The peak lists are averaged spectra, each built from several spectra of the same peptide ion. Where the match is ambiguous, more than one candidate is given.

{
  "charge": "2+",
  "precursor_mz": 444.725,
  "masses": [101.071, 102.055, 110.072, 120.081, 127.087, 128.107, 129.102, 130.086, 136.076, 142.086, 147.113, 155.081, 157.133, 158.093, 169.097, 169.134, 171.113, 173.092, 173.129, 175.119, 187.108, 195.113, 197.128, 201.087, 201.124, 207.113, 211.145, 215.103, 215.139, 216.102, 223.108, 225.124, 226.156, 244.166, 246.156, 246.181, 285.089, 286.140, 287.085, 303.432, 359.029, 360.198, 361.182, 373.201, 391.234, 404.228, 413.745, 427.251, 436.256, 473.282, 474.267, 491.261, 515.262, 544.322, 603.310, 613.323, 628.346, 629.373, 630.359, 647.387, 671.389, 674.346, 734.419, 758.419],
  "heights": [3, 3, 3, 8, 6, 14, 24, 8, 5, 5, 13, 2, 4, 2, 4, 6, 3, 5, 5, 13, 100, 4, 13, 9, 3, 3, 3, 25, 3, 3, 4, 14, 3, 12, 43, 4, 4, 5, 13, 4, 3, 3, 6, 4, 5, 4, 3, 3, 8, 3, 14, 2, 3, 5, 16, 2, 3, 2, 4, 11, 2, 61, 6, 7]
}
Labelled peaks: 187.108 (a2), 674.346 (y6), 246.156 (y2), 215.103 (b2), 603.310 (y5), 474.267 (y4), 175.119 (y1), 201.087 (int AE), 361.182 (y3), 286.140 (b3), 173.092 (int AE-CO), 216.102 (b2 13C), 102.055 (imm(E)), 171.113 (int VA), 158.093 (y1-NH3)
Sequences that fit:
  DVAELDAR [secure, 99%]
Mods: none | Bond coverage: 6 of 7 | Order taken from the database: D1-V2

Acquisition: The sample was taken from Escherichia coli. Fragmentation by HCD.